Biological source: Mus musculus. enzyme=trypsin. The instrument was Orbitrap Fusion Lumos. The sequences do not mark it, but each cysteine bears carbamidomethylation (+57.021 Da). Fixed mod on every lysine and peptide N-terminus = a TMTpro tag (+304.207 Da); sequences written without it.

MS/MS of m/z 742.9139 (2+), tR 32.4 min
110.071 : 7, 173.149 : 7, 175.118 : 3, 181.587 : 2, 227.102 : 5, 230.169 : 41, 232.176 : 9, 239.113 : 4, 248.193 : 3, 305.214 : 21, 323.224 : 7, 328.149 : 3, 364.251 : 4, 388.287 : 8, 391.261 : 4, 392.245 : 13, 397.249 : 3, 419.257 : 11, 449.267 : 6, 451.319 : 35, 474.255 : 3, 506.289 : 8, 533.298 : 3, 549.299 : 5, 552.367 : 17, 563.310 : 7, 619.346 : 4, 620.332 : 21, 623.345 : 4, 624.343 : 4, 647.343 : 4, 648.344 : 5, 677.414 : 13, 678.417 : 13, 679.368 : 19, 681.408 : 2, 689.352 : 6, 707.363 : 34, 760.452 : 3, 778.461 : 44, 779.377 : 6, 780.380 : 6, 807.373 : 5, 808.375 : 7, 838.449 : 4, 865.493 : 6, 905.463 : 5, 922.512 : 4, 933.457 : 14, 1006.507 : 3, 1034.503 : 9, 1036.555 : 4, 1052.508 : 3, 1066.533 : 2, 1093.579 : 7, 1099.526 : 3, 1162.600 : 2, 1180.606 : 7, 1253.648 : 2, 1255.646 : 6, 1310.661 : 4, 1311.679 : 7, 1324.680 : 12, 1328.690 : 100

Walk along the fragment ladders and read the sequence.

Precursor m/z 742.9139, charge 2+, neutral mass 1483.813 Da.

y ladder from the C-terminus, baseline water + proton = 19.018:
y1 451.319: +432.301 = K(+304.21)
y2 552.367: +101.048 = T
y3 681.408: +129.041 = E
y4 778.461: +97.053 = P
y5 865.493: +87.032 = S
y6 922.512: +57.019 = G
y ion 1036.555: +114.043 = perhaps N, or G + G
y ion 1093.579: +57.024 = G
From the final y ion to the whole peptide (MH+): 391.24 = S with the terminal +304.21

b series, N-terminal residue first, counted from a proton (1.007):
b1 392.245: +391.238 = S with the terminal +304.21
b2 449.267: +57.022 = G
b3 506.289: +57.022 = G
b4 563.310: +57.021 = G
b5 620.332: +57.022 = G
b6 707.363: +87.031 = S
b8 933.457: +226.094 = a gap that fits E + P (order open)
b9 1034.503: +101.046 = T
MH+ minus water minus the last b ion: 432.31 = K(+304.21)

The peptide matched here is SGGGGSPETK; its mass is calculated as 1483.813 Da.

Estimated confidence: 0.99
Identified fragments: 451.319 (y_1), 552.367 (y_2), 681.408 (y_3), 778.461 (y_4), 865.493 (y_5), 922.512 (y_6), 1036.555 (y_8), 1093.579 (y_9), 392.245 (b_1), 449.267 (b_2), 506.289 (b_3), 563.310 (b_4), 620.332 (b_5), 707.363 (b_6), 933.457 (b_8), 1034.503 (b_9), 760.452 (y_4-H2O), 689.352 (b_6-H2O), 364.251 (a_1), 679.368 (a_6), 905.463 (a_8), 1006.507 (a_9), 328.149 (internal PET), 305.214 (tag ion)